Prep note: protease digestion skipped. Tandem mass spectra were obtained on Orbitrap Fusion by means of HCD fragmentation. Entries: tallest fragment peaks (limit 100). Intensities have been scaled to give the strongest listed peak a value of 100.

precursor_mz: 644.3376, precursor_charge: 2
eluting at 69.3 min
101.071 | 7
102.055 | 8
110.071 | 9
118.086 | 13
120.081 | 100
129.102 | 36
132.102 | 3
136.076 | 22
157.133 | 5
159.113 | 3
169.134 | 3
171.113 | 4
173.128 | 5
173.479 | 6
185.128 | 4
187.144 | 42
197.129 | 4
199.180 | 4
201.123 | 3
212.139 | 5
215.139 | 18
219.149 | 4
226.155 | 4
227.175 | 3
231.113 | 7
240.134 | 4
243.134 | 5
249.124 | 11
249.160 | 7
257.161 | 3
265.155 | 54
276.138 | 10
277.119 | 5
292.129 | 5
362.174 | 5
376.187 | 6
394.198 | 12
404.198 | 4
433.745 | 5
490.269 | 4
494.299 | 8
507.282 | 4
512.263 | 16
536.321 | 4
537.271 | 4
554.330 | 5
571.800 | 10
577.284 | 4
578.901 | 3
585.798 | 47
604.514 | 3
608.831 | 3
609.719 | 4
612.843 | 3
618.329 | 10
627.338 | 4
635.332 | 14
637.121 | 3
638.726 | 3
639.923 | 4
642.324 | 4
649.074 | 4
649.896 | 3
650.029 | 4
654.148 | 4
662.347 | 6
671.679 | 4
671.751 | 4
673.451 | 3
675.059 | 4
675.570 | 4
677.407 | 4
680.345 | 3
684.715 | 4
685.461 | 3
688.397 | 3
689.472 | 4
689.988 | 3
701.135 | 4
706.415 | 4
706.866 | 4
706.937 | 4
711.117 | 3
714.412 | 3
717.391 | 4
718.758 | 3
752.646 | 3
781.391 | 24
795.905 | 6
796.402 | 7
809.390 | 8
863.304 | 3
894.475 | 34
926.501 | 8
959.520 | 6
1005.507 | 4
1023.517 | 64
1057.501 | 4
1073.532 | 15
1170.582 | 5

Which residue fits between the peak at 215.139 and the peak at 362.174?
The distance between the peaks is 147.035, which fits the residue mass of methionine (M) with oxidation, 147.035.

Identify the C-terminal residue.
Residue: valine (V).

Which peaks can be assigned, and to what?
118.086 = y1 | 265.155 = y2 | 394.198 = y3 | 507.282 = y4 | 926.501 = y7 | 1073.532 = y8 | 537.271 = y8^2+ | 215.139 = b2 | 362.174 = b3 | 490.269 = b4 | 618.329 = b5 | 781.391 = b6 | 894.475 = b7 | 1023.517 = b8 | 512.263 = b8^2+ | 1170.582 = b9 | 585.798 = b9^2+ | 376.187 = y3-18 | 197.129 = b2-18 | 554.330 = b5-64 | 717.391 = b6-64 | 959.520 = b8-64 | 1005.507 = b8-18 | 577.284 = b9-17^2+ | 187.144 = a2 | 635.332 = p-18^2+ | 243.134 = int. IE | 249.124 = int. EF-28 | 257.161 = int. KQ | 276.138 = int. M(+15.99)K | 277.119 = int. EF | 292.129 = int. QY | 404.198 = int. M(+15.99)KQ | 101.071 = immonium Q | 102.055 = immonium E | 120.081 = immonium F | 136.076 = immonium Y

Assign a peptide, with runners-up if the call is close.
TLM(+15.99)KQYIEFV
How sure: near certain, 99%
Also possible: none found

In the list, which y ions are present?
y1, y2, y3, y4, y7 and y8.